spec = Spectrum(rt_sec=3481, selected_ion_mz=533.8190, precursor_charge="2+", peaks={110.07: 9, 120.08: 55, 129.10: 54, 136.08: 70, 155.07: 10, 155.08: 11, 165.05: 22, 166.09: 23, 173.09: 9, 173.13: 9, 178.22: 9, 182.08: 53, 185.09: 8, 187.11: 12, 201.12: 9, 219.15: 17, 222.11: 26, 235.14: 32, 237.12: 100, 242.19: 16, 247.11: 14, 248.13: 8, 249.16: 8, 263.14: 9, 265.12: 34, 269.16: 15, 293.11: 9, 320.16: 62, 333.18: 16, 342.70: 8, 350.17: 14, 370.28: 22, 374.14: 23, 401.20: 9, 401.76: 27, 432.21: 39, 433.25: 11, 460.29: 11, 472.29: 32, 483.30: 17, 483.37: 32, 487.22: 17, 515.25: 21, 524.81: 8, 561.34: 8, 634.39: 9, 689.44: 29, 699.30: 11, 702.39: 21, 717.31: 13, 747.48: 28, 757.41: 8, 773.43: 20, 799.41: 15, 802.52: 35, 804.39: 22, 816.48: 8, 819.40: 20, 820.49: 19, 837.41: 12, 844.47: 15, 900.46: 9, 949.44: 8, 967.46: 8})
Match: TYLKKIPGF
Confidence: 99%
PTMs: none; Molecular formula: C53H83N11O12; Theoretical neutral mass: 1065.6223 Da; Precursor mass error: +1.1 ppm; Share of listed intensity explained: 44%; Cleavages seen: 7 of 8; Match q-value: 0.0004; From protein: Serine incorporator 3 (SERINC3, Q13530); Taxon: Homo sapiens; Neutral mass: 1065.623 Da; Residues the ladder does not order: P7-G8
Marked peaks: 237.12 = a2; 136.08 = Imm-Y; 320.16 = y3; 120.08 = Imm-F; 802.52 = y7; 265.12 = b2; 483.37 = LKKI internal; 689.44 = y6; 747.48 = b6; 401.76 = y7++; 166.09 = y1; 370.28 = LKK internal; 483.30 = y8++; 247.11 = b2-H2O; 433.25 = y4; 634.39 = b5; 561.34 = y5; 524.81 = precursor-H2O++

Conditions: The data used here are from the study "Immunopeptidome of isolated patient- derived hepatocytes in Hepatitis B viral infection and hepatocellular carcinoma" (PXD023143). Source organism: Homo sapiens. Conditions of this sample: extract: HLA-I bound peptides (immunoprecipitation). No digest: the peptides were measured without adding a protease. The measurements used Orbitrap Fusion Lumos as the mass spectrometer and HCD for fragmentation.